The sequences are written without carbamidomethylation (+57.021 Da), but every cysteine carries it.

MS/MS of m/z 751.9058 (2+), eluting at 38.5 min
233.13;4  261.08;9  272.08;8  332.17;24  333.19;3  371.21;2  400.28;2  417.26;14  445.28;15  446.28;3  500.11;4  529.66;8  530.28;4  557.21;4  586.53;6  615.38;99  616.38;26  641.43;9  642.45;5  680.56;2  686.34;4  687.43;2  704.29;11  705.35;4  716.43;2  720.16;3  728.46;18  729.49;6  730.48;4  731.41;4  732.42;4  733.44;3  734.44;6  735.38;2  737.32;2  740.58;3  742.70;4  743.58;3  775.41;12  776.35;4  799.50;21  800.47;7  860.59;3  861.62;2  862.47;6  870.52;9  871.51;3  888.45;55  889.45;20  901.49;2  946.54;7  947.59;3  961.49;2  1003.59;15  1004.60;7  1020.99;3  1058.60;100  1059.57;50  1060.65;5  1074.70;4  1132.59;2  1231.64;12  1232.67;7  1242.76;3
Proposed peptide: LDEAAGFAIPFVPR
Chance of being right: 99%
Not ruled out: -
Modifications: none
Calculated mass: 1501.7929 Da
Precursor mass error: +2.7 ppm
Share of listed intensity explained: 54%
Bond coverage: 8 of 13
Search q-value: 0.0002
From protein: Sensor-type histidine kinase PrrB (prrB, P9WGK7)
Location: 53-66
Neutral mass: 1501.797 Da
Stretches of unproven order: L1-A4, P10-F11, P13-R14
Fragment ions:
272.08,y2
371.21,y3
500.11,b5
557.21,b6
615.38,y5
616.38,y5 iso1
686.34,b7-18
687.43,b7-18 iso1
704.29,b7
705.35,b7 iso1
728.46,y6
729.49,y6 iso1
775.41,b8
776.35,b8 iso1
799.50,y7
800.47,y7 iso1
870.52,b9-18
871.51,b9-18 iso1
888.45,b9
889.45,b9 iso1
946.54,y8
947.59,y8 iso1
1003.59,y9
1004.60,y9 iso1
1074.70,y10
1132.59,b11
1231.64,b12
1232.67,b12 iso1

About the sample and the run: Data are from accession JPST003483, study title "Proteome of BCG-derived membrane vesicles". The sample was taken from Mycobacterium tuberculosis variant bovis BCG. enzyme=trypsin. Data were collected on LTQ Orbitrap Velos Pro. Fragment tolerance: 0.5 m/z.